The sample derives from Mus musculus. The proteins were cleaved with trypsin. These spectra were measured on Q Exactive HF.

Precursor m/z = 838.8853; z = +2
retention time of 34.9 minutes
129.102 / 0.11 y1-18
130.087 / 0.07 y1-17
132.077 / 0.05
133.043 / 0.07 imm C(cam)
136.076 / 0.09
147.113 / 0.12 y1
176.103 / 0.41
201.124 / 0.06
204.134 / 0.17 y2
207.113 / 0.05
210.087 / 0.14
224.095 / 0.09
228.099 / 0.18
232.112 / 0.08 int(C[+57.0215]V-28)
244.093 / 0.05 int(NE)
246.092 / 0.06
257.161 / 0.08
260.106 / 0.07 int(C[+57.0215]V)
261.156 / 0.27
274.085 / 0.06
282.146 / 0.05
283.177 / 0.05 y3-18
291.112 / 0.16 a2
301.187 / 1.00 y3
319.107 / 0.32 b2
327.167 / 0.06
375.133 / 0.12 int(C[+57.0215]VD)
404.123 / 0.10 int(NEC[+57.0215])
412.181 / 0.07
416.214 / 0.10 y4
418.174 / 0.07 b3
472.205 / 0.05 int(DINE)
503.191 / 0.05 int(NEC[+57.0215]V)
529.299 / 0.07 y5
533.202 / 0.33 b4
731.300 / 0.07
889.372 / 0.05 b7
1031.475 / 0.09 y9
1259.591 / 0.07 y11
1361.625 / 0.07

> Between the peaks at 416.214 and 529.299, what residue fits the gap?
A gap of 113.085 fits leucine or isoleucine (L/I), residue mass 113.084.

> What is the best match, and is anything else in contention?
[+57.0215]-TC[+57.0215]VDINEC[+57.0215]VLDPGK - probable, 90%

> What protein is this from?
Fibrillin-1 (Fbn1, Q61554), residues 1972 to 1985.

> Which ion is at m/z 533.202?
That's b4 at m/z 533.202, in other words the first 4 residues (TCVD), charge 1+.

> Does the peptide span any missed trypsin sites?
Missed cleavages: none.

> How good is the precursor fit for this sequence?
The calculated m/z equals 838.8846; accordingly, the error equals +0.9 ppm.